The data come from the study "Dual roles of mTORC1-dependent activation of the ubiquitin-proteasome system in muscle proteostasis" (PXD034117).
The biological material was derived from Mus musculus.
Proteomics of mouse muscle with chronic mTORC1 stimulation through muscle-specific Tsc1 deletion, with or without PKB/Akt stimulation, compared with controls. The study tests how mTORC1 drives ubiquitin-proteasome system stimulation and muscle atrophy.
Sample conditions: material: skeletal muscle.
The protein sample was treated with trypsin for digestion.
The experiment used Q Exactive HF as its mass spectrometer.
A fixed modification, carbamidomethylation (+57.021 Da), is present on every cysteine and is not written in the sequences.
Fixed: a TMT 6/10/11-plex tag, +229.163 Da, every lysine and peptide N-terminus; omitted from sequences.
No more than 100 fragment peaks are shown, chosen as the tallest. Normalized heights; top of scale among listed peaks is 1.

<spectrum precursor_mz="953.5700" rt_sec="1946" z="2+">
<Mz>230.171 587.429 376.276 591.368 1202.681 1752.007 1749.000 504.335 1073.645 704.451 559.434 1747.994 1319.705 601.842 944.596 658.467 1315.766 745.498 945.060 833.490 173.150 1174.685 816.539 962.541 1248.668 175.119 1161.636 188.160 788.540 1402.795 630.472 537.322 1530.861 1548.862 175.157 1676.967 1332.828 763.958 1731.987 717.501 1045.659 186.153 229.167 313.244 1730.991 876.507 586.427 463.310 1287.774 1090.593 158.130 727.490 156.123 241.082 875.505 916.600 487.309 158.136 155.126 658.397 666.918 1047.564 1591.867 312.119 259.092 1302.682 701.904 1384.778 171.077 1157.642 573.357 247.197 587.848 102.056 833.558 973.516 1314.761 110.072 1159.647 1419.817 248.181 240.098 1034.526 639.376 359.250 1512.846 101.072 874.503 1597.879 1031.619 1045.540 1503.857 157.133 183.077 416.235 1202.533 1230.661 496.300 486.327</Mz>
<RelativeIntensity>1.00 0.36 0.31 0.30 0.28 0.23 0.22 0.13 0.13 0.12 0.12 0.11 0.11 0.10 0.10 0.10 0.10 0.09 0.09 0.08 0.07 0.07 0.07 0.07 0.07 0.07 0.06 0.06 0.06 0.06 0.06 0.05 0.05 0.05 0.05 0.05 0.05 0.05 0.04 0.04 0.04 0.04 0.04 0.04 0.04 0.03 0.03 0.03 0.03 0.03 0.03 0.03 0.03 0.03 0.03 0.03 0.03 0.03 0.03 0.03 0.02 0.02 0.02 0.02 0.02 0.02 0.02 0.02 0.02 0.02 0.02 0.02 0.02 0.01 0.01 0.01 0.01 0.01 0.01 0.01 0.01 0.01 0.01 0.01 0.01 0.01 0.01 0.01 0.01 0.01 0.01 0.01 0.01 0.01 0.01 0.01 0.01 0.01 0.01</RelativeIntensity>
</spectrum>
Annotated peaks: y1+ (376.28) | y2+ (504.34) | y3+ (591.37) | y4+ (704.45) | y5+ (833.49) | y6+ (962.54) | y7+ (1090.59) | y8+ (1161.64) | y9+ (1248.67) | y10+ (1319.71) | b1+ (587.43) | b2+ (658.47) | b3+ (745.50) | b4+ (816.54) | b5+ (944.60) | b6+ (1073.65) | b6++ (537.32) | b7+ (1202.68) | b7++ (601.84) | b8+ (1315.77) | b9+ (1402.80) | b9++ (701.90) | b10+ (1530.86) | y1-NH3+ (359.25) | y2-H2O+ (486.33) | y2-NH3+ (487.31) | y3-H2O+ (573.36) | y9-H2O+ (1230.66) | y10-NH3+ (1302.68) | b3-H2O+ (727.49) | b9-H2O+ (1384.78) | b10-H2O+ (1512.85) | a1+ (559.43) | a2+ (630.47) | a3+ (717.50) | a4+ (788.54) | a5+ (916.60) | a7+ (1174.69) | a8+ (1287.77) | precursor-NH3++ (945.06) | int(EE-H2O) (241.08) | int(EE) (259.09) | imm(Q) (101.07) | imm(E) (102.06) | intact tag (230.17)
Call: KASAQEEISQK
Confidence: firm
Modifications: only the fixed ones; Calculated monoisotopic mass: 1905.1140 Da; Precursor mass error: +6.0 ppm; Share of listed intensity explained: 70%; Protein: Titin (Ttn, A2ASS6); Location: 34754-34764; Species: Mus musculus; Stretches of unproven order: none